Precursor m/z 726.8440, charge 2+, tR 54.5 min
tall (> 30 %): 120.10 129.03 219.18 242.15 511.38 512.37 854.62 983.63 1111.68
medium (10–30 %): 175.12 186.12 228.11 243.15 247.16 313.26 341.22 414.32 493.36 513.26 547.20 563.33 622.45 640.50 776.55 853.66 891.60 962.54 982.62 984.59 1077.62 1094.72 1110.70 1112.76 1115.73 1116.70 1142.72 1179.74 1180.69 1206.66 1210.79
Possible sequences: {"VFEDADNVAM[Oxidation]AVR": "confident, 99%"}
Modified residues: oxidation on M10
Formula: C61H97N17O22S
Share of listed intensity explained: 23%
Cleavages seen: 8 of 12
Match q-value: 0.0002
Protein: Uncharacterized protein (TGME49_260180, A0A125YTD8)
Protein's organism: Toxoplasma gondii
Measured neutral mass: 1451.673 Da
Stretches of unproven order: V1-F2, N7-V8, A9-A11
Labelled peaks: 219.18 -> a2; 120.10 -> F immonium; 563.33 -> y5; 1179.74 -> b11; 247.16 -> b2; 1077.62 -> y10; 1206.66 -> y11; 1180.69 -> b11+i; 891.60 -> y8; 776.55 -> y7; 175.12 -> y1; 962.54 -> y9

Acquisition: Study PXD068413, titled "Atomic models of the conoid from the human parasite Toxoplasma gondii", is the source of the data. Species: Toxoplasma gondii. The enzyme used for digestion was trypsin. MS/MS acquired on Orbitrap Eclipse. Fragment masses are of low resolution, good to about 0.5 m/z.